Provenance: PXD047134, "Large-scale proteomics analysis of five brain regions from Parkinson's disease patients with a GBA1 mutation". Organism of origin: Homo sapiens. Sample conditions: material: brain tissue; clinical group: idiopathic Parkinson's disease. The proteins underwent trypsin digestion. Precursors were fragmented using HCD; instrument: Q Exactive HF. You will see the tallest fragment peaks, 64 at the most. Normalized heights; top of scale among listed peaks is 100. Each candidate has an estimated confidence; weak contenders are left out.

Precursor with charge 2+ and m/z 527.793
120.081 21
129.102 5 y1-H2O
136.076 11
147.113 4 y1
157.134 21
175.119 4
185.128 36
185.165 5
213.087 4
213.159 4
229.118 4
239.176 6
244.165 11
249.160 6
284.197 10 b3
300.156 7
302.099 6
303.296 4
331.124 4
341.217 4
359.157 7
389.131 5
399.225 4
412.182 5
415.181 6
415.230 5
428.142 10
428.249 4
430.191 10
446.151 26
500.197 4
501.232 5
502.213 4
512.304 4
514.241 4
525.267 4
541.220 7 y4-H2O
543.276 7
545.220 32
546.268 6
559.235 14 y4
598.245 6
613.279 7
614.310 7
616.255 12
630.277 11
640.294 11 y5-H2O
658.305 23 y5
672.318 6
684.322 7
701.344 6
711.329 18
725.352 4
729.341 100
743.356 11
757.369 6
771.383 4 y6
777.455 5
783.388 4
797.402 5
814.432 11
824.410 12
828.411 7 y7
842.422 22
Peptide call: LLGLVHDC[Carbamidomethyl]K, probability 90%
Mods: carbamidomethylation on C8; Calculated mass: 1053.5641 Da; Explained intensity: 13%; Bonds covered: 5 of 8; Source protein: Neurogenin-2 (NEUROG2, Q9H2A3); Protein positions: 79-87